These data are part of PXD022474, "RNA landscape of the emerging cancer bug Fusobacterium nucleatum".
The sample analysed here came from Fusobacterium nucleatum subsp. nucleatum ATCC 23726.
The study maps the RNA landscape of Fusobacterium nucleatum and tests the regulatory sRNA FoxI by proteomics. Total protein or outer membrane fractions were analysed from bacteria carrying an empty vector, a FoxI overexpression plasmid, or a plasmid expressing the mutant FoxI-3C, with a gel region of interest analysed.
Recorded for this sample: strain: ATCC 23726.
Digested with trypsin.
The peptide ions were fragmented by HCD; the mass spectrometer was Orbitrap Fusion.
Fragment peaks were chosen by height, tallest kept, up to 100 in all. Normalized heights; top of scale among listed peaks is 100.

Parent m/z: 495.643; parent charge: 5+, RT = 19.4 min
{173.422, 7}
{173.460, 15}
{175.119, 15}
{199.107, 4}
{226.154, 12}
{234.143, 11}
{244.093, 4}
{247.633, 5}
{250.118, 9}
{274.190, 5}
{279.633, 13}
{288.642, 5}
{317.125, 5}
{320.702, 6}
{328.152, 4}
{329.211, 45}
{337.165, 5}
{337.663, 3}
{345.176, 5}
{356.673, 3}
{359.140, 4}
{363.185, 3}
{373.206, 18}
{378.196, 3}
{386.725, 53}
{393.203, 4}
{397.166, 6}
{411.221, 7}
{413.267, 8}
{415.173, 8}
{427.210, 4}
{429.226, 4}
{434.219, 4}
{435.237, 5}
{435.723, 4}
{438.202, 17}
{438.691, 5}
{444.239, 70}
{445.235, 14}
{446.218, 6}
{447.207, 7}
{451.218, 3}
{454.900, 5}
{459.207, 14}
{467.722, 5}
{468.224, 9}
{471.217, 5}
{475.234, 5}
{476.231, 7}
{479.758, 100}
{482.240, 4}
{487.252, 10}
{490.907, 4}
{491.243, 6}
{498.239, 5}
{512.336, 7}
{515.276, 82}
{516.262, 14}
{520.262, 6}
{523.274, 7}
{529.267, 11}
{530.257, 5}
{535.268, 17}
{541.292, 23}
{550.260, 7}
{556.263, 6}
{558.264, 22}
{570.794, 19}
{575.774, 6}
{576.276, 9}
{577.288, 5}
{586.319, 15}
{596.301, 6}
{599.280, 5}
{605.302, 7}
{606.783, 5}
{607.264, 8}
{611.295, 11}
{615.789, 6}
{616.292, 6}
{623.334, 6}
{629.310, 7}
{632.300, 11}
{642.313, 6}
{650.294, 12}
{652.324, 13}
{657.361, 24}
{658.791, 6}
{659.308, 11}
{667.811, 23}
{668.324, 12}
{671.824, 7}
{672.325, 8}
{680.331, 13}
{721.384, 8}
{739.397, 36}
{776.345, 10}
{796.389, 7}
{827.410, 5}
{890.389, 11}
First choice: NYHTLM(ox)NPKDSQAADDQVRVR [high]
Calculated mass: 2473.1768 Da
Explained intensity: 51%
Backbone bonds with an ion: 14 of 20
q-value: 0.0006
Organism: Fusobacterium nucleatum
Explained peaks: y1 at 175.119; y2 at 274.190; y5(2+) at 329.211; y6(2+) at 386.725; y7(2+) at 444.239; y8(2+) at 479.758; y9(2+) at 515.276; y12(2+) at 680.331; b3 at 415.173; b5 at 629.310; b6 at 776.345; b7 at 890.389; b9(2+) at 558.264; b10(2+) at 615.789; b11(2+) at 659.308; y3-NH3 at 413.267; y4-NH3 at 512.336; y5-NH3(2+) at 320.702; y7-H2O(2+) at 435.237; y7-NH3(2+) at 435.723; y10-NH3(2+) at 570.794; y12-NH3(2+) at 671.824; b3-H2O at 397.166; b5-H2O at 611.295; b10-H2O(2+) at 606.783; b10-NH3(2+) at 607.264; b11-H2O(2+) at 650.294; a2 at 250.118; int. PK at 226.154; int. DQ at 244.093; int. M(ox)NP at 359.140; b10(2+) 13C at 616.292; y12-NH3(2+) 13C at 672.325